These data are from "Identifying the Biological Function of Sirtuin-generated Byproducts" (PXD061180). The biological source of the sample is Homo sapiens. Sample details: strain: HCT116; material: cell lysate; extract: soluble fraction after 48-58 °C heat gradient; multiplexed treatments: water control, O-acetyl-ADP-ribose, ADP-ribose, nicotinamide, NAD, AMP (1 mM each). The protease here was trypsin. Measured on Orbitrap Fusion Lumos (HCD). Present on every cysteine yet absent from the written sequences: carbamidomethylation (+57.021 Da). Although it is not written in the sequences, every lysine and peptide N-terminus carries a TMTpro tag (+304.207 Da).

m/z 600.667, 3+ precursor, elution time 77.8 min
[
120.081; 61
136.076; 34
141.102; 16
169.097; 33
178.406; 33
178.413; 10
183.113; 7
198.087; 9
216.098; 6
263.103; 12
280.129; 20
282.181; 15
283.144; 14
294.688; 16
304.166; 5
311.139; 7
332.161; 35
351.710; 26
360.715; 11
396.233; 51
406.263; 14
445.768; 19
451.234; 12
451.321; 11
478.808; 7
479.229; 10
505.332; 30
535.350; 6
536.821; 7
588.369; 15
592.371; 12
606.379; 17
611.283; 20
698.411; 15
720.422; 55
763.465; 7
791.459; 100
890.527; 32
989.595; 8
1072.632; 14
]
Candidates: {"TVTNAVVTVPAYFN": "near certain"}
Elemental formula: C77[13C]7H131N17[15N]2O24 | Monoisotopic mass: 1798.9790 Da | Protein: Heat shock cognate 71 kDa protein (HSPA8, P11142) | Organism: Homo sapiens | Measured neutral mass: 1798.979 Da | Order not fixed by the main ion series: T8-V9, P10-Y12, F13-N14
Peak labels: b5+ at 791.459; imm F at 120.081; b4+ at 720.422; internal PAY at 332.161; imm Y at 136.076; internal PA at 169.097; b6+ at 890.527; b2+ at 505.332; y2+ at 280.129; y5+ at 611.283; b3+ at 606.379; internal PA-CO at 141.102; b3-H2O+ at 588.369; b1+ at 406.263; internal YF-CO at 283.144; b8-H2O+ at 1072.632; y2-NH3+ at 263.103; internal PAYF at 479.229; internal TN-H2O at 198.087; b7+ at 989.595; internal YF at 311.139; a5+ at 763.465; internal TN at 216.098